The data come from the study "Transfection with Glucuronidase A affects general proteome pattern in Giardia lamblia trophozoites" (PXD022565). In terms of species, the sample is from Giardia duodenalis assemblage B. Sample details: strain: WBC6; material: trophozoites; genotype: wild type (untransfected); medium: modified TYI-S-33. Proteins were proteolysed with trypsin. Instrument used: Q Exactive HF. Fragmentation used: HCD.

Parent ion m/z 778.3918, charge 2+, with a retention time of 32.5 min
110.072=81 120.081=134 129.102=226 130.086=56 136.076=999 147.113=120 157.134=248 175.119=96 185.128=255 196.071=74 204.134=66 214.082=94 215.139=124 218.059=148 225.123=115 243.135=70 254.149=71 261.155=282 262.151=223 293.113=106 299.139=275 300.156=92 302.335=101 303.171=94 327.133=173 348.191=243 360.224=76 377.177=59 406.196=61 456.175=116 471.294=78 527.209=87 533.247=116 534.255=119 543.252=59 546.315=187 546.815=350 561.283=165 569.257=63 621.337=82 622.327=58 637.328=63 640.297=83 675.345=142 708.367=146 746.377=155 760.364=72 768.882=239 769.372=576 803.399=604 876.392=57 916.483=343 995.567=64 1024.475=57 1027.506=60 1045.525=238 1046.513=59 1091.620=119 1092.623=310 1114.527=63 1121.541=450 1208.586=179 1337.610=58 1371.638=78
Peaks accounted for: 129.10 -> y1-H2O+, 130.09 -> y1-NH3+, 136.08 -> immonium Y, 147.11 -> y1+, 157.13 -> a2+, 185.13 -> b2+, 204.13 -> y2+, 215.14 -> internal EL-CO, 225.12 -> internal EL-H2O, 243.14 -> internal EL, 261.16 -> y3+, 293.11 -> internal YE, 299.14 -> internal YY-CO, 300.16 -> internal ELG, 327.13 -> internal YY, 348.19 -> b3+, 360.22 -> y4+, 406.20 -> internal YEL, 456.18 -> internal YYE, 569.26 -> internal IYYE, 640.30 -> b5+, 675.35 -> y7+, 746.38 -> y8+, 803.40 -> y9+, 916.48 -> y10+, 1027.51 -> y11-H2O+, 1045.53 -> y11+, 1208.59 -> y12+
Call: AIYYELGANSNVGGK
Confidence in the match: firm
Chemical formula: C69H106N18O23
Calculated mass: 1554.7678 Da
Error: +0.8 ppm
Share of listed intensity explained: 53%
Bonds covered: 11 of 14
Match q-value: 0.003
Protein match: ornithine carbamoyltransferase (QR46_4600, A0A132NMX2)
Measured neutral mass: 1554.769 Da
Termini: one end was not made by the enzyme